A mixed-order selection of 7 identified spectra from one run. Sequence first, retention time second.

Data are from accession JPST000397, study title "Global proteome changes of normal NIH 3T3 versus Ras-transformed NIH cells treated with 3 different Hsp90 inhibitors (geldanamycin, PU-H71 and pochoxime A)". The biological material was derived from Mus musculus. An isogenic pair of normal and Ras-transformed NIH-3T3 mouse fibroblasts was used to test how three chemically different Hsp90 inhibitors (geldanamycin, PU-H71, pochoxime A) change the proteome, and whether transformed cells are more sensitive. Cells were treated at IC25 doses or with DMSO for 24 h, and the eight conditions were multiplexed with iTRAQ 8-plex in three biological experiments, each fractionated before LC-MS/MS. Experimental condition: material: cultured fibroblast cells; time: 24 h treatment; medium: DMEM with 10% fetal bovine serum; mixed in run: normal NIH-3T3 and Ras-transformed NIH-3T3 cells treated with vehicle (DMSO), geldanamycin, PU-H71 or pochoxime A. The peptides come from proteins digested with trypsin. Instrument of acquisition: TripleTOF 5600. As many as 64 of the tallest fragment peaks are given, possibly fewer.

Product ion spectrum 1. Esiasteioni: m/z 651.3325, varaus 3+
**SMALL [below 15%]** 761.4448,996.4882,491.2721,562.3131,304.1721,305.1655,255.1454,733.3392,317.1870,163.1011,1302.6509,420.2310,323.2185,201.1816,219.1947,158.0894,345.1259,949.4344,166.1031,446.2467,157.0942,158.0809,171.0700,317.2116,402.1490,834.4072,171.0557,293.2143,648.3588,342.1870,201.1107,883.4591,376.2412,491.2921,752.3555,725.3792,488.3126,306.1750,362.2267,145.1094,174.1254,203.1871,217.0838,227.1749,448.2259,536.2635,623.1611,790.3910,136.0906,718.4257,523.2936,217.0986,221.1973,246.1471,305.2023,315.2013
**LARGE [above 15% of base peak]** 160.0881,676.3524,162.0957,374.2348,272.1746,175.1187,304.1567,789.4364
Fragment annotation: 676.35 [b(4)] | 272.17 [y(2)] | 175.12 [y(1)] | 789.44 [b(5)] | 761.44 [a(5)] | 491.27 [b(2)] | 562.31 [b(3)] | 255.15 [y(2)-NH3] | 733.34 [y(7)] | 158.09 [y(1)-NH3] | 949.43 [y(9)] | 834.41 [y(8)] | 648.36 [a(4)]
Possible peptides: {"(+304.21)-ADANLLTDTGTESSPR": "confident"}
RT: 25.6 min

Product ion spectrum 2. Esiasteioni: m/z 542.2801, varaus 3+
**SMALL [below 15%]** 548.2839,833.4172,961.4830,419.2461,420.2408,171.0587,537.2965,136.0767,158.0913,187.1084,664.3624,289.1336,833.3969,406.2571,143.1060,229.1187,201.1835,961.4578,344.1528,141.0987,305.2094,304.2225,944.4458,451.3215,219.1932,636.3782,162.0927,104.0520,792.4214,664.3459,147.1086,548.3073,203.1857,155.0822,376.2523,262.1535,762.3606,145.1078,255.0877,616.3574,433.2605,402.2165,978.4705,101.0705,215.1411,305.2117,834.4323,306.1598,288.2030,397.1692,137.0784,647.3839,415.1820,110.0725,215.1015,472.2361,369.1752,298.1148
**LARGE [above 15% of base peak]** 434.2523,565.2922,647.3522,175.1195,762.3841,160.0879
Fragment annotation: 434.25 [b(1)] | 565.29 [b(2)] | 647.35 [y(5)] | 175.12 [y(1)] | 762.38 [y(6)] | 548.28 [y(4)] | 833.42 [y(7)] | 961.48 [y(8)] | 419.25 [y(3)] | 537.30 [a(2)] | 158.09 [y(1)-NH3] | 187.11 [int DV-CO] | 664.36 [b(3)] | 289.13 [y(2)-NH3] | 406.26 [a(1)] | 229.12 [int VE] | 961.46 [b(6)-NH3] | 944.45 [y(8)-NH3] | 636.38 [a(3)] | 104.05 [immonium M] | 792.42 [b(4)] | 402.22 [y(3)-NH3] | 978.47 [b(6)] | 101.07 [immonium Q] | 305.21 [tag ion] | 306.16 [y(2)] | 415.18 [int ADVE] | 215.10 [int DV] | 472.24 [y(8)-H2O²⁺]
Possible peptides: {"(+304.21)-EMVQADVELMR": "confident"}
RT: 33.5 min

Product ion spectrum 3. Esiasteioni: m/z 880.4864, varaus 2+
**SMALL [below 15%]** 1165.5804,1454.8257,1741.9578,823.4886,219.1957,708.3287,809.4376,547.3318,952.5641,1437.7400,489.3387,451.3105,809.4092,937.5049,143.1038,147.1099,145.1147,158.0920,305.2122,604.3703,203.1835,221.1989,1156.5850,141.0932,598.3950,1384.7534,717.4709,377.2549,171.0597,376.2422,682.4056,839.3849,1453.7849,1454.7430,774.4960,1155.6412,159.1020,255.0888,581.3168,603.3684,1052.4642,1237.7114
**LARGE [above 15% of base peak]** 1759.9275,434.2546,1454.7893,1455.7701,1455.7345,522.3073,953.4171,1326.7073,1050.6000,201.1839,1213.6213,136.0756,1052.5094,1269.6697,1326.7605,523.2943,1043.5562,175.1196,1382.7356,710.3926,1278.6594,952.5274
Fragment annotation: 434.25 [b(1)] | 1326.71 [y(10)] | 1050.60 [b(6)] | 1213.62 [y(9)] | 136.08 [immonium Y] | 175.12 [y(1)] | 710.39 [b(3)] | 1454.83 [b(9)] | 823.49 [b(4)] | 809.44 [y(6)] | 547.33 [b(2)] | 937.50 [y(7)] | 158.09 [y(1)-NH3] | 305.21 [tag ion] | 682.41 [a(3)]
Possible peptides: {"(+304.21)-ELYLQVIQYMR": "confident"}
RT: 47.8 min

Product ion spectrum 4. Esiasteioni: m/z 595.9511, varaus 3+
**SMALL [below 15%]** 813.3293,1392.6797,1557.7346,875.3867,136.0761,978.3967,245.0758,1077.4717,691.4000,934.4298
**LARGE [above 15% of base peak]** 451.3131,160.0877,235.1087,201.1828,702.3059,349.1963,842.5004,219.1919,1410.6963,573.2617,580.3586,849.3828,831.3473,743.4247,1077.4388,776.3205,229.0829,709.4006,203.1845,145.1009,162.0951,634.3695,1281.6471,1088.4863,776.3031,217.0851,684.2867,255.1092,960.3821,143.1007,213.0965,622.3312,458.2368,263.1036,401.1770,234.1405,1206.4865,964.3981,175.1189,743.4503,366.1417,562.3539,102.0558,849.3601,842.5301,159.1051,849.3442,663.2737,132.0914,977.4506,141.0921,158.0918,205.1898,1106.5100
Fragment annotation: 451.31 [y(1)] | 1410.70 [y(9)] | 580.36 [y(2)] | 1077.44 [b(9)] | 776.32 [b(6)] | 229.08 [b(2)] | 709.40 [y(3)] | 1281.65 [y(8)] | 458.24 [int DRVS] | 401.18 [int EDR] | 1206.49 [b(10)] | 562.35 [y(2)-H2O] | 102.06 [immonium E] | 1392.68 [y(9)-H2O] | 875.39 [b(7)]
Possible peptides: {"(+42.01)-ADFEDRVSDEEK(+304.21)": "confident"}
RT: 26.0 min

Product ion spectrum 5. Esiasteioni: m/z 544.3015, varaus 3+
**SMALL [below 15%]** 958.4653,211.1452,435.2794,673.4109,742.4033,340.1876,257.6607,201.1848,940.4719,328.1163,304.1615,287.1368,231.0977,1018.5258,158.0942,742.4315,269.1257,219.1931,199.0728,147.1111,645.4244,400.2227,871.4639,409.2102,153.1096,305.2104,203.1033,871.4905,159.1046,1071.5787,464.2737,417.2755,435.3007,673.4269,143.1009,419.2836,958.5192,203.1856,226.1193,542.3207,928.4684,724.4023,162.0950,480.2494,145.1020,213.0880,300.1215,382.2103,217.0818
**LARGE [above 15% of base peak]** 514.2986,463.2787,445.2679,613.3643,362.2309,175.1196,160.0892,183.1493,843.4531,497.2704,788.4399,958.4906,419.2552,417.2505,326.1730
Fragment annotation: 514.30 [y(4)] | 463.28 [b(2)] | 445.27 [b(2)-H2O] | 613.36 [y(5)] | 362.23 [b(1)] | 175.12 [y(1)] | 183.15 [int PL-CO] | 843.45 [y(7)] | 497.27 [y(4)-NH3] | 788.44 [b(5)] | 958.49 [y(8)] | 417.25 [y(3)] | 211.15 [int PL] | 435.28 [a(2)] | 673.41 [b(4)] | 742.40 [y(6)] | 340.19 [int PLE] | 940.47 [y(8)-H2O] | 304.16 [y(2)] | 287.14 [y(2)-NH3] | 231.10 [int TE] | 1018.53 [b(7)] | 158.09 [y(1)-NH3] | 645.42 [a(4)] | 400.22 [y(3)-NH3] | 305.21 [tag ion] | 203.10 [int TE-CO] | 871.49 [b(6)-H2O] | 1071.58 [y(9)] | 542.32 [b(3)-H2O] | 724.40 [y(6)-H2O] | 213.09 [int TE-H2O] | 217.08 [int DT]
Possible peptides: {"(+304.21)-GTPLDTEVPLER": "confident"}
RT: 28.7 min

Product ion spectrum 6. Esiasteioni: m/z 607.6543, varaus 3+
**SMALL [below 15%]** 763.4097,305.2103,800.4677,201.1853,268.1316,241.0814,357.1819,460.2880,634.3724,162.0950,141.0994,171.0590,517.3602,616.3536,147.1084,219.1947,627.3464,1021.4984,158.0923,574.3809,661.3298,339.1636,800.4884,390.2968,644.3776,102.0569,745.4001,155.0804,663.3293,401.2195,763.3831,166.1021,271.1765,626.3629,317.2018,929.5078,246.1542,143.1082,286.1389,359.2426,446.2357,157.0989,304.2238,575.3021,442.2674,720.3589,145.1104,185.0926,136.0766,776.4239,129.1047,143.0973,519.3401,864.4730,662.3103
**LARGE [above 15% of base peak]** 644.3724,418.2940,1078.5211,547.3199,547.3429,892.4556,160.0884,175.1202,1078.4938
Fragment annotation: 644.37 [y(6)] | 418.29 [b(1)] | 1078.52 [b(7)] | 547.32 [y(5)] | 547.34 [b(2)] | 892.46 [b(5)] | 175.12 [y(1)] | 763.41 [b(4)] | 305.21 [tag ion] | 800.47 [y(8)] | 268.13 [int EGV-H2O] | 460.29 [y(4)] | 634.37 [b(3)] | 616.35 [b(3)-H2O] | 627.35 [y(6)-NH3] | 1021.50 [b(6)] | 158.09 [y(1)-NH3] | 390.30 [a(1)] | 745.40 [b(4)-H2O] | 271.18 [y(2)-NH3] | 626.36 [y(6)-H2O] | 929.51 [y(9)] | 286.14 [int EGV] | 359.24 [y(3)] | 157.10 [int GV] | 185.09 [int PS] | 519.34 [a(2)]
Possible peptides: {"(+304.21)-LESEEEGVPSTAIR": "confident"}
RT: 27.0 min

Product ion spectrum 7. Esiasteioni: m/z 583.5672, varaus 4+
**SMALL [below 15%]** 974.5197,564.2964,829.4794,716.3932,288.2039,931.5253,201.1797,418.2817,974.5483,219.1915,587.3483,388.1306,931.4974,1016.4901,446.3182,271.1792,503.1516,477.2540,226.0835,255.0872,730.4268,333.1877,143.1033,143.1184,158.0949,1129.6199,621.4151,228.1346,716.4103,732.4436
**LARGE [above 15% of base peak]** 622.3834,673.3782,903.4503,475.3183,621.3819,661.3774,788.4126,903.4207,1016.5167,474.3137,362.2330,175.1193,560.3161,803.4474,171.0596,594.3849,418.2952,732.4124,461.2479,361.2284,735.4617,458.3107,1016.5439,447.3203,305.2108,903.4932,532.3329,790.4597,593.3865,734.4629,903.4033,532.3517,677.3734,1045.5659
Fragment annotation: 661.38 [b(3)] | 175.12 [y(1)] | 560.32 [y(5)] | 803.45 [b(5)] | 418.30 [b(1)] | 732.41 [b(4)] | 461.25 [y(4)] | 305.21 [tag ion] | 903.49 [y(8)] | 532.33 [b(2)] | 1045.57 [y(10)] | 974.52 [y(9)] | 931.53 [b(7)] | 333.19 [y(3)] | 158.09 [y(1)-NH3]
Possible peptides: {"(+304.21)-LNEAAAGLNQAATELVQASR": "confident"}
RT: 49.9 min